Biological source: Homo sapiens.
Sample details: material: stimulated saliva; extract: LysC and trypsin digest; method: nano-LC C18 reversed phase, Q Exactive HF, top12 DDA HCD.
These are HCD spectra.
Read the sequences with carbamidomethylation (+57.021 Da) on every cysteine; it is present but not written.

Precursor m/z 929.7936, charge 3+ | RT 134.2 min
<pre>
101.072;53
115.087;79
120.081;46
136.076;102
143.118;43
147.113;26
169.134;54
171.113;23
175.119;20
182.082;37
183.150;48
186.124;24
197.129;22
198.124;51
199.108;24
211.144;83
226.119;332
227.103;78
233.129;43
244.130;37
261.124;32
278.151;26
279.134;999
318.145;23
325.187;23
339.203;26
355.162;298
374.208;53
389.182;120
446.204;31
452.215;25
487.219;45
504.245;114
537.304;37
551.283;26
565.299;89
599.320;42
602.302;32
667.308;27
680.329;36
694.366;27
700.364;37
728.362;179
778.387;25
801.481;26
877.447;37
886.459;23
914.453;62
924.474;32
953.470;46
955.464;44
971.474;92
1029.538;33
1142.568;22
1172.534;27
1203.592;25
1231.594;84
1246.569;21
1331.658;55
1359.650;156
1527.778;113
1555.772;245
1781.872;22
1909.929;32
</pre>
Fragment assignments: immonium Q at 101.07, immonium F at 120.08, immonium Y at 136.08, a2+ at 143.12, int. PV-CO at 169.13, b2+ at 171.11, y1+ at 182.08, int. PL-CO at 183.15, int. PV at 197.13, int. QP-CO at 198.12, int. PE-CO at 199.11, int. PL at 211.14, int. QP at 226.12, int. PE at 227.10, y2-H2O+ at 261.12, y2+ at 279.13, int. YGP at 318.15, int. QPV at 325.19, int. QPL at 339.20, int. PEQ at 355.16, int. PLY at 374.21, y3-H2O+ at 389.18, int. GPYQ at 446.20, int. PEQP at 452.22, y4-NH3+ at 487.22, y4+ at 504.25, int. PVPEQ at 551.28, int. PEQPL at 565.30, int. PLYPQ at 599.32, y5+ at 667.31, b12++ at 680.33, b6+ at 694.37, int. PEQPLY at 728.36, b14++ at 778.39, y7+ at 877.45, a8+ at 886.46, b8+ at 914.45, b9-H2O+ at 953.47, b17++ at 955.46, b9+ at 971.47, a11+ at 1203.59, b11+ at 1231.59, a12+ at 1331.66, b12+ at 1359.65, a14+ at 1527.78, b14+ at 1555.77, b16+ at 1781.87, b17+ at 1909.93
Shortlist:
* IGRFGYGYGPYQPVPEQPLYPQPY isolated at M+1, probability 70%
* IGRFGYGYGPYQPVPEQ(deam)PLYPQPY, probability 20%
Protein: Statherin (STATH, P02808)
Position in protein: 30-53
Protein's organism: Homo sapiens